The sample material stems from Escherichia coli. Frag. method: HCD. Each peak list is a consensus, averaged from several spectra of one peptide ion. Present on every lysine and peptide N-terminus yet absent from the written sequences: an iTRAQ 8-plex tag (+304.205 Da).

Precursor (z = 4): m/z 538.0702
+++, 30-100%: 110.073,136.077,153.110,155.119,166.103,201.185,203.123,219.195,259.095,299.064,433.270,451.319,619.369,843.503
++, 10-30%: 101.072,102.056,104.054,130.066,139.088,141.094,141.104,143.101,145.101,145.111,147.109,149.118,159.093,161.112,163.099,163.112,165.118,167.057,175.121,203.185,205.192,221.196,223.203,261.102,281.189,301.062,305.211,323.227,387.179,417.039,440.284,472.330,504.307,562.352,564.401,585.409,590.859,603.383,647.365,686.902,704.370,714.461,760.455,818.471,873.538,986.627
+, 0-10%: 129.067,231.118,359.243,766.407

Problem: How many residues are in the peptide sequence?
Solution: 14 residues.

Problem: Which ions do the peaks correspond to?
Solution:
451.319	y1 +K
433.270	b1 +Q
647.365	b3 +VD
760.455	b4 +L
873.538	b5 +I
986.627	b6 +I
562.352	b7^2+ +H
590.859	b8^2+ +G
619.369	b9^2+ +G
686.902	y10-NH3^2+
101.072	imm. Q
110.073	imm. H
136.077	imm. Y
305.211	tag ion

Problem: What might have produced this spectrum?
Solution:
1. QVDLIIHGGYLGQK (prob. 99%)

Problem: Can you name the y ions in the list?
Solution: y1.